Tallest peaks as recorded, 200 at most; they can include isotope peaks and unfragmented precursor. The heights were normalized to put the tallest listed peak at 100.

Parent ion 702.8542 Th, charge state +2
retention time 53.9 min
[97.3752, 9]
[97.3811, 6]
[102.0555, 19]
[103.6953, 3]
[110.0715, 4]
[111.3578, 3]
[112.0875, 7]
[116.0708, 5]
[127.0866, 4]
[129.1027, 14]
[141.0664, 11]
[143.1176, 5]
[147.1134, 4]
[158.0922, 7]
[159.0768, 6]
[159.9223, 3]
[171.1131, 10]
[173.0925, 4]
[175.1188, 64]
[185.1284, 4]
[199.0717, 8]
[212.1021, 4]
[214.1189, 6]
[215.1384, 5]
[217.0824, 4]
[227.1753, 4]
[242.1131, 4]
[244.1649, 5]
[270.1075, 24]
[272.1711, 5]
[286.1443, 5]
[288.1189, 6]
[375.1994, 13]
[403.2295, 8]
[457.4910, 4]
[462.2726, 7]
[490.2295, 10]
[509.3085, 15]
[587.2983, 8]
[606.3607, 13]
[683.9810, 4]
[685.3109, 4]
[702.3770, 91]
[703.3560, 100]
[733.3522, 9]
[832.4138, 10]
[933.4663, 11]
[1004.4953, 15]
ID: ASEIATVKDDAER
Est. probability: 0.99
Mods: none
Chemical formula: C57H97N17O24
Theoretical neutral mass: 1403.6892 Da
Precursor error: +3.3 ppm
Residues whose order the peaks leave open: A1-S2, K8-D9, A11-E12
Matched peaks: 102.0555: imm E; 112.0875: imm R-NH3; 141.0664: b_2-H2O; 158.0922: y_1-NH3; 159.0768: b_2; 173.0925: int AT; 175.1188: y_1; 185.1284: int IA; 199.0717: int SE-H2O; 217.0824: int SE; 270.1075: b_3-H2O; 288.1189: b_3; 375.1994: y_3; 490.2295: y_4; 733.3522: y_6; 832.4138: y_7; 933.4663: y_8; 1004.4953: y_9

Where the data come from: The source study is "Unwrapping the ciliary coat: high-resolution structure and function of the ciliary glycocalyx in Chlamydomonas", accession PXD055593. Source organism: Chlamydomonas reinhardtii. Sample conditions: strain: M32; genotype: wild type; material: isolated cilia. Protease for the digest: trypsin. Acquisition details: instrument Q Exactive HF, fragmentation HCD.